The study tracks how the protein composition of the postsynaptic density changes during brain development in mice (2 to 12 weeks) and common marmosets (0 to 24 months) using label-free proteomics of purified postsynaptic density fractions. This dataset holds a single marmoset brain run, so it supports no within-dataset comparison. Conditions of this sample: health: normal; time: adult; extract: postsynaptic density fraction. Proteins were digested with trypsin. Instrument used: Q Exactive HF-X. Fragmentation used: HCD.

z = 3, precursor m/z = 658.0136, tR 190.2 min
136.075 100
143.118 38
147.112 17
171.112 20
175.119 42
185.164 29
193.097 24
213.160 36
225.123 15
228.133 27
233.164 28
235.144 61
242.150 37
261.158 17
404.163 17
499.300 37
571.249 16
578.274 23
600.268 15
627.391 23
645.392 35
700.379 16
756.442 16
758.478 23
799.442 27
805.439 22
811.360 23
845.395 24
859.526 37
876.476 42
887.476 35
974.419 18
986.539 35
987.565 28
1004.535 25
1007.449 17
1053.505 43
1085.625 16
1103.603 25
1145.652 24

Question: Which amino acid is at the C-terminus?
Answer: R = arginine.

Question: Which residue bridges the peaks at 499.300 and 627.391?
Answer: Gap: 128.091 | Match: lysine (K) | Residue mass: 128.095

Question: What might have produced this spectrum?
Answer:
- LQEQLM[+15.9949]GAVVMEKPNIR, probability 90%

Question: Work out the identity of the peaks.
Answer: y1 175.12; y4 499.30; y5 627.39; y6 756.44; y7 887.48; y8 986.54; y9 1085.63; b2 242.15; b2-NH3 225.12; int(GAV) 228.13

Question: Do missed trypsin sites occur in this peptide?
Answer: None.

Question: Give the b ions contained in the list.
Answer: b2.

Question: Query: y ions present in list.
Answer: y1, y4, y5, y6, y7, y8 and y9.

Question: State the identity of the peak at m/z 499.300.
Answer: The m/z 499.300 peak is y4, meaning the last 4 residues (PNIR), charge 1+.